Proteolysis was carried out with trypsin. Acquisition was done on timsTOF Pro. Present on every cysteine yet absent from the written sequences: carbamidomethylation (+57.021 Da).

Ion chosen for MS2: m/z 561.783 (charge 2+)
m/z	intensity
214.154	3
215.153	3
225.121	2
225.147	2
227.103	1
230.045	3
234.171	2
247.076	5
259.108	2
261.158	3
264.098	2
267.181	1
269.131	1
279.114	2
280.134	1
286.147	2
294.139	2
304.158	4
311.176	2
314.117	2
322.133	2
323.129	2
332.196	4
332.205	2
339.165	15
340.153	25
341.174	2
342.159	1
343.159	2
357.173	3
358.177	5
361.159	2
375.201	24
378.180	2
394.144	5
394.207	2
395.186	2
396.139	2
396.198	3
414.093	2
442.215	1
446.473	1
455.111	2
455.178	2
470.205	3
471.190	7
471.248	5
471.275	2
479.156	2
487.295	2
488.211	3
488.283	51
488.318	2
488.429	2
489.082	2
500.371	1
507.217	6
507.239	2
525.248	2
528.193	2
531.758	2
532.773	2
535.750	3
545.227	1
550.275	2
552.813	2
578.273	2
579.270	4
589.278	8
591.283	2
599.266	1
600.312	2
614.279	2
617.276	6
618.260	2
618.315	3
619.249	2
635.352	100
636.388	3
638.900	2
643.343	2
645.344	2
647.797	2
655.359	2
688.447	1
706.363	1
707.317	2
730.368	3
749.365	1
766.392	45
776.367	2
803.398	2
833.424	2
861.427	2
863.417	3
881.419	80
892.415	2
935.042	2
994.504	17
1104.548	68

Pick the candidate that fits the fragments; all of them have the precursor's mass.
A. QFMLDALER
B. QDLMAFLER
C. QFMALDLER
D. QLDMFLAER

Select D (QLDMFLAER).

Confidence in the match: very high, 99%
Fragment ions: 214.154 is a2; 225.121 is b2-NH3; 247.076 is internal DM; 261.158 is internal FL; 279.114 is internal MF; 304.158 is y2; 332.196 is internal FLA; 339.165 is b3-H2O; 340.153 is b3-NH3; 357.173 is b3; 358.177 is y3-NH3; 375.201 is y3; 394.144 is internal DMF; 470.205 is b4-H2O; 471.190 is b4-NH3; 488.283 is y4; 617.276 is b5-H2O; 618.260 is b5-NH3; 635.352 is y5; 749.365 is y6-NH3; 766.392 is y6; 863.417 is y7-H2O; 881.419 is y7; 994.504 is y8